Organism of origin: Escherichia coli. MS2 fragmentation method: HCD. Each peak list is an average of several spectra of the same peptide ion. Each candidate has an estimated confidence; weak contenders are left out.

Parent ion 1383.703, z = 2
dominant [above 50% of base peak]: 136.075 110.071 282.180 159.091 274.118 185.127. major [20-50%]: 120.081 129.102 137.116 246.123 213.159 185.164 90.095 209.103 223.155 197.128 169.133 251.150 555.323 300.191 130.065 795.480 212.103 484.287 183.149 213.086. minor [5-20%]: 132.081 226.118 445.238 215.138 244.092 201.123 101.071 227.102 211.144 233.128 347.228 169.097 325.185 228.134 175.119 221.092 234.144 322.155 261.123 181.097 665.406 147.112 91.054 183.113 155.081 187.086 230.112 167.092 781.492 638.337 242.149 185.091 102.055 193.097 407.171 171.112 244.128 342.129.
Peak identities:
147.112,y1
234.144,y2
347.228,y3
484.287,y4
555.323,y5
781.492,y7
213.159,b2
300.191,b3
129.102,y1-18
282.180,b3-18
185.164,a2
102.055,imm E
110.071,imm H
136.075,imm Y
159.091,imm W
Call: LVSWYDNETGYSN(+0.98)KVLDLIAHISK
Confidence in the match: toss-up
Not ruled out: LVSWYDN(+0.98)ETGYSNKVLDLIAHISK - toss-up
Organism: Escherichia coli